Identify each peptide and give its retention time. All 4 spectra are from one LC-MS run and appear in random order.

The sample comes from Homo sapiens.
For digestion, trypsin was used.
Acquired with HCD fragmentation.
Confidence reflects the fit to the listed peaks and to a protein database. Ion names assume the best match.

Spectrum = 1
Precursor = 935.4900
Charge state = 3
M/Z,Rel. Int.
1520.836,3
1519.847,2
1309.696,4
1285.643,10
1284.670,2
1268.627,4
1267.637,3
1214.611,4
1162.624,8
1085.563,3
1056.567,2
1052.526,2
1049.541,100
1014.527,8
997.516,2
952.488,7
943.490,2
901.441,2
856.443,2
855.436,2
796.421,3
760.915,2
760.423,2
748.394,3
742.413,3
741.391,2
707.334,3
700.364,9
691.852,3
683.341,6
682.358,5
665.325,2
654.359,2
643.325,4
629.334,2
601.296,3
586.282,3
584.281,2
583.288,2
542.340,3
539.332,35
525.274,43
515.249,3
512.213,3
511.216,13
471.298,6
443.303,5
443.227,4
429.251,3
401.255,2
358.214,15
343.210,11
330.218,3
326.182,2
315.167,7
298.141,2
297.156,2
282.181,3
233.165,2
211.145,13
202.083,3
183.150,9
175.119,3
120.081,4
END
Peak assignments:
y1 +R 175.119
y3 +PA 343.210
y5 +PV 539.332
y6 +D 654.359
y7 +S 741.391
y8 +N 855.436
y9 +P 952.488
y10 +P 1049.541
y10(2+) 525.274
y11 +I 1162.624
y12 +F 1309.696
y14(2+) +PL 760.423
b2 +NS 202.083
b3 +L 315.167
b4 +Q 443.227
b6 +SA 601.296
b7 +V 700.364
b9 +SN 901.441
b10 +I 1014.527
b11 +A 1085.563
b12 +Q[Deamidated] 1214.611
b13 +A 1285.643
y3-NH3 326.182
b3-H2O 297.156
b3-NH3 298.141
b6-H2O 583.288
b7-H2O 682.358
b7-NH3 683.341
b13-H2O 1267.637
b13-NH3 1268.627
int. PL-CO 183.150
int. PL 211.145
int. APL 282.181
int. PLF 358.214
int. APLF 429.251
int. PLFI 471.298
int. PPNSD 511.216
Imm-F 120.081
First choice: NSLQSAVSNIAQ[Deamidated]APLFIPPNSDPVPAR [99%]
RT: 58.1 min

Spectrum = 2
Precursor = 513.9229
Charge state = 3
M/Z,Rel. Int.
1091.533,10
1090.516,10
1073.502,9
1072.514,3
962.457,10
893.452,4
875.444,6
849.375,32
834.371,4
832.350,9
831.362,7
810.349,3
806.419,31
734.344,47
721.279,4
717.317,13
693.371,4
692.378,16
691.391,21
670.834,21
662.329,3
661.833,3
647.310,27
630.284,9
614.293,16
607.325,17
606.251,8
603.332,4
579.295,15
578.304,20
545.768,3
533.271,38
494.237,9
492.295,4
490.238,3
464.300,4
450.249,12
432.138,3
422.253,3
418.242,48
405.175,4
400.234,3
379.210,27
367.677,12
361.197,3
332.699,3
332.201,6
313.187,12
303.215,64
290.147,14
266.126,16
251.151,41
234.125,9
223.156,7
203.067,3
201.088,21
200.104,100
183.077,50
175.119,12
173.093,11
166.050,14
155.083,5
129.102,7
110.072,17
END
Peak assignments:
y2 +RK 303.215
y3 +D 418.242
y4 +D 533.271
y5 +N 647.310
y6 +S 734.344
y6(2+) 367.677
y7 +N[Deamidated] 849.375
y8 +I 962.457
y9 +Q 1090.516
y9(2+) 545.768
y10(2+) +H 614.293
y11(2+) +L 670.834
b2 +AQ 200.104
b3 +L 313.187
b4 +H 450.249
b5 +Q 578.304
b6 +I 691.391
b7 +N[Deamidated] 806.419
b8 +S 893.452
y1-H2O 129.102
y3-H2O 400.234
y5-NH3 630.284
y6-NH3 717.317
y7-H2O 831.362
y7-NH3 832.350
y9-H2O 1072.514
y9-NH3 1073.502
y11-H2O(2+) 661.833
b2-NH3 183.077
b8-H2O 875.444
a4 422.253
int. N[Deamidated]S 203.067
int. LH-CO 223.156
int. LH 251.151
int. HQ 266.126
int. QLH 379.210
int. N[Deamidated]SND 432.138
int. LHQI 492.295
int. HQIN[Deamidated] 494.237
Imm-H 110.072
y11-H2O(2+)+i 662.329
First choice: AQLHQIN[Deamidated]SNDDRK [99%]
RT: 18.9 min

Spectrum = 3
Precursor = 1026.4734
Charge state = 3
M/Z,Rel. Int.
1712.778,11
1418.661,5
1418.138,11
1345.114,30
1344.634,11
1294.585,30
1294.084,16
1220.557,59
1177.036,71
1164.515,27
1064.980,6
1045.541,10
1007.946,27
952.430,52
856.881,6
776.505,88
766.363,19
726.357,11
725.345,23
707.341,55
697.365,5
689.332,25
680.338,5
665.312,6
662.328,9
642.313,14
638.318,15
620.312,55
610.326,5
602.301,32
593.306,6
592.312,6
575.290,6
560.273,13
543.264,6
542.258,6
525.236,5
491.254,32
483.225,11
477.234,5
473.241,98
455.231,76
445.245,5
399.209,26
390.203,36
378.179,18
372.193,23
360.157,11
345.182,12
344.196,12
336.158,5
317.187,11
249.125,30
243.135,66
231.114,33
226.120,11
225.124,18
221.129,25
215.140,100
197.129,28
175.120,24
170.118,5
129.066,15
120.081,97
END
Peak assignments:
y1 +R 175.120
y3 +SH 399.209
y5 +HE 665.312
y6 +T 766.363
y8 +GE 952.430
y10 +PN[Deamidated] 1164.515
y15(2+) 856.881
y18(2+) +STN 1007.946
y21(2+) +PQI 1177.036
y22(2+) +S 1220.557
y23(2+) +F 1294.084
y25(2+) +FT 1418.138
b2 +EI 243.135
b3 +F 390.203
b4 +T 491.254
b5 +F 638.318
b6 +S 725.345
b2-H2O 225.124
b3-H2O 372.193
b4-H2O 473.241
b5-H2O 620.312
b6-H2O 707.341
b9-H2O 1045.541
a2 215.140
a5 610.326
int. FT-CO 221.129
int. PQ 226.120
int. FT-H2O 231.114
int. FT 249.125
int. TFS 336.158
int. FTFS 483.225
Imm-F 120.081
y23(2+)+i 1294.585
First choice: EIFTFSPQISTNGPEHQPN[Deamidated]GETHESHR [99%]
RT: 41.6 min

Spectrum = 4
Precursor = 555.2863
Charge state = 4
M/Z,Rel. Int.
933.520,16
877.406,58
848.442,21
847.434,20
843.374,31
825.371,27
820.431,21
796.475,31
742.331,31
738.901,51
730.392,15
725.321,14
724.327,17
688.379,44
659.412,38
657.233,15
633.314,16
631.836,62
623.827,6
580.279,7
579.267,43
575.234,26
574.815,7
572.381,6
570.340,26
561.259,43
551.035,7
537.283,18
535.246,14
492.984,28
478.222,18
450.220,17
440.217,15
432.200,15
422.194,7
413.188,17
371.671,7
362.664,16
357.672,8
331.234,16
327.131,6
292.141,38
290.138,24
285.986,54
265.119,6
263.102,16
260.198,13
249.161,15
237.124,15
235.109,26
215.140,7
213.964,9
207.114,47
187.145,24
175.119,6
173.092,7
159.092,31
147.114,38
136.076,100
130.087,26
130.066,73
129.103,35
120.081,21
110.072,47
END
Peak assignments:
y1 +K 147.114
y2 +L 260.198
y3 +A 331.234
y5 +LQ 572.381
y6 +S 659.412
y7 +H 796.475
y8 +H 933.520
y10(2+) +NT 574.815
y11(2+) +N 631.836
y12(2+) +L 688.379
y13(2+) +T 738.901
y14(2+) +Y 820.431
b3 +PGH 292.141
b4 +W 478.222
b5 +T 579.267
b5(2+) 290.138
b6 +Y 742.331
b6(2+) 371.671
b7 +T 843.374
b7(2+) 422.194
y1-H2O 129.103
y1-NH3 130.087
y13-NH3(2+) 730.392
b5-H2O 561.259
b6-H2O 724.327
b6-H2O(2+) 362.664
b7-H2O 825.371
b7-H2O(2+) 413.188
p-NH3(4+) 551.035
int. TL-CO 187.145
int. TL 215.140
int. TY-CO 237.124
int. TY 265.119
Imm-H 110.072
Imm-Y 136.076
Imm-W 159.092
First choice: PGHWTYTLNNTHHSLQALK [99%]
RT: 37.7 min